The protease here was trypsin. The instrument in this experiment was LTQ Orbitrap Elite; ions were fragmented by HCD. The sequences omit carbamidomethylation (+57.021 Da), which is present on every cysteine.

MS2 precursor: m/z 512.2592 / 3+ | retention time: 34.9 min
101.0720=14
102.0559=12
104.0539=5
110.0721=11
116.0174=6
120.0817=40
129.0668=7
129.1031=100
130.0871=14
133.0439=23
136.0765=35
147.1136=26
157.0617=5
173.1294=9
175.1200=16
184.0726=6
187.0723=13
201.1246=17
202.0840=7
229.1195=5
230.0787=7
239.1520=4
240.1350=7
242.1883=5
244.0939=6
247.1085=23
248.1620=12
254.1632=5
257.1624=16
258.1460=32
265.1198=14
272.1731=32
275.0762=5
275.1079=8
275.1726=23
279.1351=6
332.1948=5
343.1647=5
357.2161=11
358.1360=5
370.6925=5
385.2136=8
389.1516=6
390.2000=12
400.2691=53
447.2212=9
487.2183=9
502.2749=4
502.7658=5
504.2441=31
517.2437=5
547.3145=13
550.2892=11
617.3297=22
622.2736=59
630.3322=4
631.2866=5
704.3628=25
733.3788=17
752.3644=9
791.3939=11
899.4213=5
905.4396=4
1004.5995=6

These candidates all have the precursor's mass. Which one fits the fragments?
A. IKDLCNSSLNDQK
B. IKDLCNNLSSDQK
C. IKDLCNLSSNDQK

The answer is A. Looking at matched b and y ions, we get 11 for A, 8 for B and 9 for C.

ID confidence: 0.99
Assigned peaks:
* 101.07 = immonium Q
* 129.10 = y1-H2O
* 130.09 = y1-NH3
* 133.04 = immonium C(cam)
* 147.11 = y1
* 242.19 = b2
* 257.16 = y2-H2O
* 258.15 = y2-NH3
* 275.17 = y2
* 343.16 = int LND
* 357.22 = b3
* 358.14 = int NDQ
* 389.15 = int DLC
* 390.20 = y3
* 487.22 = y4-NH3
* 504.24 = y4
* 517.24 = int KDLC
* 617.33 = y5
* 630.33 = b5
* 704.36 = y6
* 791.39 = y7
* 905.44 = y8